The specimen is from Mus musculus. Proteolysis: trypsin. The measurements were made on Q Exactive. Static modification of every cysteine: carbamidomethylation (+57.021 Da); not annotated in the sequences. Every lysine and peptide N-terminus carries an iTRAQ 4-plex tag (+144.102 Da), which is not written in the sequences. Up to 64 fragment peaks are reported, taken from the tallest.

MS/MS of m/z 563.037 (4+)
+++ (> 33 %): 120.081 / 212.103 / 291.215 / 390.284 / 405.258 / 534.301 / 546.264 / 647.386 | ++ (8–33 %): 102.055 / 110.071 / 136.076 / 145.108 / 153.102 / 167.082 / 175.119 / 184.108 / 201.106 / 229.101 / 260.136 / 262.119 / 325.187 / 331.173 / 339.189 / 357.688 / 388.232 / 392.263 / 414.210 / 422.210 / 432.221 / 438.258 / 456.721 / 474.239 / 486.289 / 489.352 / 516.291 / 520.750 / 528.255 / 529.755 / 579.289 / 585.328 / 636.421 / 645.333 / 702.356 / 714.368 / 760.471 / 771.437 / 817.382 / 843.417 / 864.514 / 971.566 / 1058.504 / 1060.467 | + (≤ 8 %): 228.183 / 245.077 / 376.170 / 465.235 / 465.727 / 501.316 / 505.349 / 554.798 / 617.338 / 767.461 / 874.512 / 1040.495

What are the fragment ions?
y1 +K 291.215, y2 +N 405.258, y3 +E 534.301, y4 +L 647.386, y5 +I 760.471, y6 +N 874.512, y7 +P 971.566, y7^2+ 486.289, b1 +D 260.136, b2 +A 331.173, b3 +T 432.221, b4 +N 546.264, b5 +V 645.333, b6 +G 702.356, b7 +D 817.382, b10 +EGG 1060.467, y2-NH3 388.232, y3-H2O 516.291, b3-H2O 414.210, b4-H2O 528.255, a5 617.338, PN-CO internal 184.108, PN internal 212.103, DE internal 245.077, GGF internal 262.119, PNI internal 325.187, imm(E) 102.055, imm(F) 120.081, intact tag 145.108

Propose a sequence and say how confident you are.
DATNVGDEGGFAPNILENK, 0.99